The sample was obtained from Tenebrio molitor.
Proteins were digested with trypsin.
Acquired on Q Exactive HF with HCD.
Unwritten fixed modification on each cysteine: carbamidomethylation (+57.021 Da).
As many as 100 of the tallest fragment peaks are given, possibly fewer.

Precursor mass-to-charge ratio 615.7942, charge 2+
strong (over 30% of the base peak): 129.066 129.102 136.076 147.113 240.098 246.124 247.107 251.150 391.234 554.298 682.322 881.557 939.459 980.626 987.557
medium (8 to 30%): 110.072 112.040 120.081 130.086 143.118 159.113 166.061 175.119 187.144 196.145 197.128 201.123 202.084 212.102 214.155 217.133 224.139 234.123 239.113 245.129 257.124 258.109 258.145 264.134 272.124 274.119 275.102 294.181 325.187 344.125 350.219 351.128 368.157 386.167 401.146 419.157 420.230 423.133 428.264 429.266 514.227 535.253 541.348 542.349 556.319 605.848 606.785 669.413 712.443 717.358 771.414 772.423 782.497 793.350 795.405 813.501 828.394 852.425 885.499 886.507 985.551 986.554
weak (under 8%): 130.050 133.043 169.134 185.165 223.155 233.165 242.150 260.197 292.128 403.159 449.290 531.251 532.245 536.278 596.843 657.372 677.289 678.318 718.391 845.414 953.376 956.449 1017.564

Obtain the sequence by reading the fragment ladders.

From precursor m/z 615.7942 and charge 2+, the neutral mass comes to 1229.574 Da.

Reading from the C-terminal end, the y series starts at water plus a proton (19.018):
y1 147.113: +128.095 = K
y2 260.197: +113.084 = L/I
y3 420.230: +160.033 = C(+57.02)
y4 535.253: +115.023 = D
y5 682.322: +147.069 = F
y6 795.405: +113.083 = L/I
y7 852.425: +57.020 = G
y8 939.459: +87.034 = S
The gap from the last y ion to the whole peptide (MH+) is 291.12, which corresponds to perhaps Q + Y (order unknown)

Together the steps give {291.12}SGLFDCLK, with each open stretch written as its mass. Each L may be isoleucine.

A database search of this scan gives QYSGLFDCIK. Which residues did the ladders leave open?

The gap of 291.12 is QY, calculated 291.122.
Whole peptide: calculated 1229.575 Da, measured 1229.574.

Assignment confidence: 99%
Peak identities: y1 (147.113), y2 (260.197), y3 (420.230), y4 (535.253), y5 (682.322), y6 (795.405), y7 (852.425), y8 (939.459), b2 (292.128), y1-H2O (129.102), y1-NH3 (130.086), b2-H2O (274.119), b2-NH3 (275.102), b4-NH3 (419.157), b5-H2O (531.251), b6-H2O (678.318), b7-H2O (793.350), b8-H2O (953.376), a2 (264.134), prec-H2O²⁺ (606.785), int. SGL (258.145), int. FDC (423.133), imm(F) (120.081), imm(C(cam)) (133.043), imm(Y) (136.076)